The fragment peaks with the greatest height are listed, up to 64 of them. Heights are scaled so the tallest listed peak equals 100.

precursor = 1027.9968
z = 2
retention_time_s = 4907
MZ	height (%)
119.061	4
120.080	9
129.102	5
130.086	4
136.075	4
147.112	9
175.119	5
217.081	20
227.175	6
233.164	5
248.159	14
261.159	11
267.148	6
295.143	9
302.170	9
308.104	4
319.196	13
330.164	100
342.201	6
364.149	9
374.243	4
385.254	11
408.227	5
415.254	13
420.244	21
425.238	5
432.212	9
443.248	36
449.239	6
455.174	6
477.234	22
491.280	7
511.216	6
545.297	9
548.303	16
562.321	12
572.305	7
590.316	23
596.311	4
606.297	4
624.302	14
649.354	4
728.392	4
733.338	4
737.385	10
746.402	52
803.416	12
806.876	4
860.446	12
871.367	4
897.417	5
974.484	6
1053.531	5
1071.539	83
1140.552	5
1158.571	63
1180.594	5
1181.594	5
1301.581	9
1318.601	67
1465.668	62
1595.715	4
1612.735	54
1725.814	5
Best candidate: TDIIFFC[Carbamidomethyl]SPNNPTGATATK - near certain, 99%
Modifications: carbamidomethylation on C7
Formula: C90H139N23O30S
Monoisotopic mass: 2053.9779 Da
Precursor error: +0.6 ppm
Intensity explained: 86%
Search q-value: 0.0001
Source protein: Aminotransferase class I/classII large domain-containing protein (AXG93_4472s1000, A0A176VK80)
Taxon: Marchantia polymorpha
Neutral mass: 2053.979 Da
Order not shown by the fragments: T1-D2
Explained peaks:
* 120.08 = Imm-F
* 129.10 = y1-H2O
* 130.09 = y1-NH3
* 147.11 = y1
* 217.08 = b2
* 227.18 = internal-II
* 233.16 = internal-IF-CO
* 248.16 = y2
* 261.16 = internal-IF
* 267.15 = internal-FF-CO
* 295.14 = internal-FF
* 302.17 = a3
* 308.10 = internal-FC[Carbamidomethyl]
* 319.20 = y3
* 330.16 = b3
* 342.20 = internal-DII
* 374.24 = internal-IIF
* 408.23 = internal-IFF
* 415.25 = a4
* 420.24 = y4
* 425.24 = b4-H2O
* 443.25 = b4
* 455.17 = internal-FFC[Carbamidomethyl]
* 491.28 = y5
* 548.30 = y6
* 562.32 = a5
* 572.31 = b5-H2O
* 590.32 = b5
* 649.35 = y7
* 728.39 = y8-H2O
* 733.34 = y14(2+)
* 737.39 = b6
* 746.40 = y8
* 806.88 = y15(2+)
* 860.45 = y9
* 897.42 = b7
* 974.48 = y10
* 1053.53 = y11-H2O
* 1071.54 = y11
* 1140.55 = y12-H2O
* 1158.57 = y12
* 1301.58 = y13-NH3
* 1318.60 = y13
* 1465.67 = y14
* 1595.72 = y15-NH3
* 1612.74 = y15
* 1725.81 = y16

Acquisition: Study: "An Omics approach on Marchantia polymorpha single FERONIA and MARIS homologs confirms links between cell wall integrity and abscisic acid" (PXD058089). Source species: Marchantia polymorpha. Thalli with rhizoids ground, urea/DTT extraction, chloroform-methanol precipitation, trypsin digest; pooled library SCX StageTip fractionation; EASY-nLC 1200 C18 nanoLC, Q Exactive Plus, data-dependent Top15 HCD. Sample details: run type: fraction series; material: thallus with rhizoids; pooled conditions: Tak-1, Tak-2, Mpfer-1, Mpmri-1; extract: strong cation exchange fractionation; fraction: SCX fraction 5. The proteins were cleaved with trypsin. MS instrument: Q Exactive Plus | fragmentation: HCD.